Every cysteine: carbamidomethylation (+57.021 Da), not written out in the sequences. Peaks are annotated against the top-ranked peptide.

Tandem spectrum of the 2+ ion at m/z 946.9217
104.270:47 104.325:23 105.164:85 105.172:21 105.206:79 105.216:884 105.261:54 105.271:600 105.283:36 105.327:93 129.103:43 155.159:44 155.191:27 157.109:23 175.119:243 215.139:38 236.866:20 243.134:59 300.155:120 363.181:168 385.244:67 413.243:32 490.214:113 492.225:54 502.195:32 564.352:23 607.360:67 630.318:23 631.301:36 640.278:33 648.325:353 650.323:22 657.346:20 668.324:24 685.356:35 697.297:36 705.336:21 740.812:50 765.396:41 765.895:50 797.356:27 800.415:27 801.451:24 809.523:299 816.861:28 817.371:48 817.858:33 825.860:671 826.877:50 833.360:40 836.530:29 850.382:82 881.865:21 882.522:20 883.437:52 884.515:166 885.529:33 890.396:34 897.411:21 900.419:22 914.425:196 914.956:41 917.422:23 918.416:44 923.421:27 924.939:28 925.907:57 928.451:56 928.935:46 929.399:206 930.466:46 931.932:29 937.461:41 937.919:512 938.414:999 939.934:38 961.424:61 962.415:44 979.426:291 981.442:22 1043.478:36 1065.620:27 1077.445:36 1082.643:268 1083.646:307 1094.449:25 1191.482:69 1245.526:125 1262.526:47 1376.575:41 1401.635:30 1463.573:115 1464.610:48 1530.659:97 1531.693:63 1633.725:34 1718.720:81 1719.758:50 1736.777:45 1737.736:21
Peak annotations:
y1-H2O	157.109
y1	175.119
a2	215.139
b2	243.134
b3	300.155
y3	363.181
a4	385.244
b4	413.243
y8++	490.214
y4	492.225
y5-H2O	630.318
y5-NH3	631.301
y11++	640.278
y5	648.325
b7-NH3	668.324
b7	685.356
y12++	697.297
y13++	740.812
y14++	797.356
y15-H2O++	816.861
y15++	825.860
y7-NH3	833.360
y7	850.382
y16-NH3++	881.865
y16++	890.396
b9-NH3	897.411
b9	914.425
p-H2O++	937.919
p-NH3++	938.414
y8-H2O	961.424
y8-NH3	962.415
y8	979.426
b10	1043.478
y9-NH3	1077.445
y9	1094.449
y10-NH3	1191.482
b12	1245.526
y11-NH3	1262.526
y12-NH3	1376.575
b13	1401.635
y13-NH3	1463.573
b14	1530.659
b16	1718.720
Proposed peptide: IEGISNANDESDREGMR
Posterior probability: 0.99
Error: -2.2 ppm; Precursor neutral mass: 1891.829 Da

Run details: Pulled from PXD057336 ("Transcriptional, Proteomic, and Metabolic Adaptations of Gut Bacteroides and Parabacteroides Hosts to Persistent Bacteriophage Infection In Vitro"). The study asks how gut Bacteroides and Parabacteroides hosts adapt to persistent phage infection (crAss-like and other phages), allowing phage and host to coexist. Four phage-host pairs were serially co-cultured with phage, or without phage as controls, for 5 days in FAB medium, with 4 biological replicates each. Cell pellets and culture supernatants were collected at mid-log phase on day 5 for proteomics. Cleavage enzyme: trypsin. The fragmentation method was HCD, and the measurements were made on Orbitrap Exploris 480.